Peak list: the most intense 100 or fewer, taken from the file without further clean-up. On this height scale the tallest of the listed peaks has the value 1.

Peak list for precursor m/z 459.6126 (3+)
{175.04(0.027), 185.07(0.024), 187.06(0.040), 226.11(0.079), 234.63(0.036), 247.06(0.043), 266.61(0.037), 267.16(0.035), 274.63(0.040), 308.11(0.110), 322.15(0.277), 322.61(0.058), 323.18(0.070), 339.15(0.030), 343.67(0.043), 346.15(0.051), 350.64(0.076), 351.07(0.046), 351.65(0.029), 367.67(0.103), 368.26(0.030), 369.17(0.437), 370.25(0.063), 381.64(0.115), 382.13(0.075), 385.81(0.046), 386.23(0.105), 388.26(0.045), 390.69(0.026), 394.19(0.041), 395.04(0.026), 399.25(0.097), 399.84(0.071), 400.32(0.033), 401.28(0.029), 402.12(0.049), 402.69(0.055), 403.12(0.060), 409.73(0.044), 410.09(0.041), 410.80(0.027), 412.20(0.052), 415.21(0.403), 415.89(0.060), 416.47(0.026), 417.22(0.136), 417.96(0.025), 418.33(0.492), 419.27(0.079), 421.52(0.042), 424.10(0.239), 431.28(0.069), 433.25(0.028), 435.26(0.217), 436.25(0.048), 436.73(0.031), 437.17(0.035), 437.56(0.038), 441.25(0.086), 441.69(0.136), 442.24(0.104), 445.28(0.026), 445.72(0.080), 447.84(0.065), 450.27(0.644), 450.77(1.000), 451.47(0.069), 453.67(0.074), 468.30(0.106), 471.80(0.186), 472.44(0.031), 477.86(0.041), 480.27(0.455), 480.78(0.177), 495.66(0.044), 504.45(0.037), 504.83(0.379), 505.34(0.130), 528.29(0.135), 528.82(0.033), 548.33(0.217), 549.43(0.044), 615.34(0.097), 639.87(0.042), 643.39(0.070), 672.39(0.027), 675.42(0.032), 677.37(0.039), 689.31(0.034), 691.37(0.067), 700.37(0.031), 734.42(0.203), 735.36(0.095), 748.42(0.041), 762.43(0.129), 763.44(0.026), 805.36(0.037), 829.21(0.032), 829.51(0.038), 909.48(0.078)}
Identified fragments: y1 +R = 175.04, y2 +F = 322.15, y3 +L = 435.26, y4 +I = 548.33, y5 +E = 677.37, y6 +G = 734.42, y6^2 = 367.67, y8^2 +PQ = 480.27, b1 +[TMTpro]-I = 418.33, b3 +PQ = 643.39, b4 +G = 700.37, b5 +E = 829.51, b5^2 = 415.21, b7^2 +IL = 528.29, y3-H2O = 417.22, a3 = 615.34, b1 M+1 = 419.27, y3 M+1 = 436.25, y4 M+1 = 549.43, y6 M+1 = 735.36
Ranking: {"[TMTpro]-IPQGEILFR": "firm"}
Mods: a TMTpro tag on the N-terminus | Formula: C58[13C]7H106N14[15N]2O16 | Calculated mass: 1375.8148 Da | Cleavages seen: 7 of 8 | Precursor neutral mass: 1375.816 Da | Order not fixed by the main ion series: P2-Q3

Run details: Organism: Streptomyces formicae. Recorded for this sample: material: whole-cell biomass; medium: SFM agar; time: 5 days growth. Enzymatic digestion was performed using trypsin. Instrument = Orbitrap Eclipse; fragmentation = CID. Expect fragment mass errors of up to 0.5 m/z.